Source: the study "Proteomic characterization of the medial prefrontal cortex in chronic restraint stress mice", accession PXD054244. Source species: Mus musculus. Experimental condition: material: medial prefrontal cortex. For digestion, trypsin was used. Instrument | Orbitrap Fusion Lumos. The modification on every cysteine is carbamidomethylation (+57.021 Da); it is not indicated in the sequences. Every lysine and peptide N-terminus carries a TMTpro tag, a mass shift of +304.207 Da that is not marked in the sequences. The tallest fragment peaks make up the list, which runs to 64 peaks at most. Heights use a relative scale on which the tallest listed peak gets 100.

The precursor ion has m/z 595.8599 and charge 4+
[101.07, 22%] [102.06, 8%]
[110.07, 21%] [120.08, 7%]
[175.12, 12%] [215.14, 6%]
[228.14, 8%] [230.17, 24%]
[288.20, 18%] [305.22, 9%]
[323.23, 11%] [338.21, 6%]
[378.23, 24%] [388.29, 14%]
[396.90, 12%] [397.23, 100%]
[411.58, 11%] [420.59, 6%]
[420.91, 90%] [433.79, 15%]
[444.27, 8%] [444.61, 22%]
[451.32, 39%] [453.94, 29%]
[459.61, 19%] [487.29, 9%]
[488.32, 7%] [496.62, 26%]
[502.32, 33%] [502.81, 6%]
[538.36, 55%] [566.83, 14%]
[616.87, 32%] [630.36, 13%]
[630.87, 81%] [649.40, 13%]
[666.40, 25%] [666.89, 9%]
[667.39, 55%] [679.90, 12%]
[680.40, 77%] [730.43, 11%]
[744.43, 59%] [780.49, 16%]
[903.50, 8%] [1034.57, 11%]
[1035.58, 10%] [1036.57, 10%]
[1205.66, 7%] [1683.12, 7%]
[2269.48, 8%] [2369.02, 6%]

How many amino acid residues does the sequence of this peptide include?
Length: 13 residues.

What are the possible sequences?
KEHEGAVQLLESK
Confidence: confident

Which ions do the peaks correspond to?
b5+++ 397.23 | b6+++ 420.91 | b6++ 630.87 | b7++ 680.40 | b8++ 744.43 | y2+ 538.36 | y3+ 667.39 | y1+ 451.32 | b3++ 502.32 | b7+++ 453.94 | b8+++ 496.62 | b4+++ 378.23 | immonium Q 101.07 | immonium H 110.07 | y4+ 780.49 | b2++ 433.79 | b4++ 566.83 | intact tag 305.22 | immonium E 102.06

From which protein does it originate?
RIMS-binding protein 2 (Rimbp2, Q80U40), residues 41 to 53.

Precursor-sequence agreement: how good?
That is an error of +6.8 ppm, since the calculated m/z is 595.8559.

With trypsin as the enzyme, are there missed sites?
1 missed: after K1.

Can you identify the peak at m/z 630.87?
Identity of m/z 630.87: b6++ - the first 6 residues (KEHEGA), charge 2+.